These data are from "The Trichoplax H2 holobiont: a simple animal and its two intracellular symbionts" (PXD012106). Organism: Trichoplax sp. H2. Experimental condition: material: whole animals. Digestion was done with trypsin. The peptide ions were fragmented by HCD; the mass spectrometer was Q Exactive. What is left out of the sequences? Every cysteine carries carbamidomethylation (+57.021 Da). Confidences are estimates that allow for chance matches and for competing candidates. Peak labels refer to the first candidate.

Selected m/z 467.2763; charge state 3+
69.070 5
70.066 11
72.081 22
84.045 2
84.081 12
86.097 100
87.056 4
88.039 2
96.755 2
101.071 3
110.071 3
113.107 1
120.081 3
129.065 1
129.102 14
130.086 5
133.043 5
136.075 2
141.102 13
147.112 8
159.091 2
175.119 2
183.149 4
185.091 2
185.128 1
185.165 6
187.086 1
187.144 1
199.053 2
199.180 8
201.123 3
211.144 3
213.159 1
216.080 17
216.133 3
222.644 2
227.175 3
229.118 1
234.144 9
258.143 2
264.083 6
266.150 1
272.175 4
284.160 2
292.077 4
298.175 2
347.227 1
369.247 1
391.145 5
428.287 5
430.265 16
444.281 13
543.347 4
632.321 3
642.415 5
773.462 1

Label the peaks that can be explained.
70.066 [P immonium]; 72.081 [V immonium]; 84.081 [K-NH3 immonium]; 86.097 [L/I immonium]; 87.056 [N immonium]; 88.039 [D immonium]; 129.102 [y1-H2O+]; 130.086 [y1-NH3+]; 147.112 [y1+]; 183.149 [internal IP-CO]; 185.165 [internal LV-CO]; 201.123 [internal LS]; 211.144 [internal IP]; 213.159 [internal LV]; 216.133 [b2+]; 222.644 [y4++]; 229.118 [internal DI]; 234.144 [y2+]; 298.175 [internal PLS]; 347.227 [y3+]; 428.287 [b4+]; 444.281 [y4+]

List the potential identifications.
SKLVVNSDIPLSK [very high, 99%]

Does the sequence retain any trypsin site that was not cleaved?
1 in total, after K2.

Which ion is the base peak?
Ion L/I immonium is the peak at m/z 86.097: the immonium ion of leucine or isoleucine.

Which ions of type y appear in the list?
y1, y2, y3 and y4.

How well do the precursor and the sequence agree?
m/z (calc) = 467.2767; error = -0.8 ppm.